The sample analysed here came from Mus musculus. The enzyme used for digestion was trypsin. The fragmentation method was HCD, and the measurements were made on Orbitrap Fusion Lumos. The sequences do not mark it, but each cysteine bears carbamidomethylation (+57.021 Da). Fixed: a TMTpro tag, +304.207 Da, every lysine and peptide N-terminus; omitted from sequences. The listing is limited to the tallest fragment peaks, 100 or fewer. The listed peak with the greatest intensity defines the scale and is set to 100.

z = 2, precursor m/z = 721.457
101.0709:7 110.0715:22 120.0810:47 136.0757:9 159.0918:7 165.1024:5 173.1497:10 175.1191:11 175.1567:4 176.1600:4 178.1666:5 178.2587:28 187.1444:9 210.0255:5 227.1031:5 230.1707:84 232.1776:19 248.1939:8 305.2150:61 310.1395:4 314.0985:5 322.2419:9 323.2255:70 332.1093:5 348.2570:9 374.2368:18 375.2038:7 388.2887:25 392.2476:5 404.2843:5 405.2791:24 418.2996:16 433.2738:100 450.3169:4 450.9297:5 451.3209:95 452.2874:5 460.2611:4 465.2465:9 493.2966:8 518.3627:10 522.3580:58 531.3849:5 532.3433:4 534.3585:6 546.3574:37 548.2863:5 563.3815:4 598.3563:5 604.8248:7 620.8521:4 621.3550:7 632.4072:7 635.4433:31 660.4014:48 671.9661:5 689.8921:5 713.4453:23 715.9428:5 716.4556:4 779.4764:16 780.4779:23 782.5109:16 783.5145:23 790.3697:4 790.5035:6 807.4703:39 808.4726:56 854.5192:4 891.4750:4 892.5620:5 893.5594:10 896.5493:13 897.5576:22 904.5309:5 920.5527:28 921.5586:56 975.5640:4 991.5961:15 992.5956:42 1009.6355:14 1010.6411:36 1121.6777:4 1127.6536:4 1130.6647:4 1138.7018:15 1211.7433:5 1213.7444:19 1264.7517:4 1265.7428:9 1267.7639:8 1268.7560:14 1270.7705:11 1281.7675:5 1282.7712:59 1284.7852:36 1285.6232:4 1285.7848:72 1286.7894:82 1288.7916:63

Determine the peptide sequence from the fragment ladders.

Neutral precursor mass: 1440.899 Da, from m/z 721.457 at charge 2+.

With water plus a proton (19.018) as the starting point, the y ladder from the C-terminus reads:
y1 451.3209: +432.3031 = K(+304.21)
y2 522.3580: +71.0371 = A
y3 635.4433: +113.0853 = L/I
y4 782.5109: +147.0676 = F
y5 896.5493: +114.0384 = N
y6 1009.6355: +113.0862 = L/I
The last y ion falls 432.27 short of MH+, which corresponds to Q with the terminal +304.21

b-ion series, N-terminus onward, starting at 1.007 (a proton):
b1 433.2738: +432.2665 = Q with the terminal +304.21
b2 546.3574: +113.0836 = L/I
b3 660.4014: +114.0440 = N
b4 807.4703: +147.0689 = F
b5 920.5527: +113.0824 = L/I
b6 991.5961: +71.0434 = A
Last b ion to MH+ minus water: 432.30 = K(+304.21)

Matched peptide: QLNFLAK. Calculated mass: 1440.895 Da. The masses do not tell L from I, so that choice is not read from the ladders.

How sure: 0.99
Peak labels: 101.07 imm. Q, 120.08 imm. F, 305.22 intact tag, 375.20 int(LNF), 405.28 a1, 433.27 b1, 451.32 y1, 518.36 a2, 522.36 y2, 546.36 b2, 632.41 a3, 635.44 y3, 660.40 b3, 779.48 a4, 782.51 y4, 807.47 b4, 892.56 a5, 896.55 y5, 920.55 b5, 991.60 b6, 1009.64 y6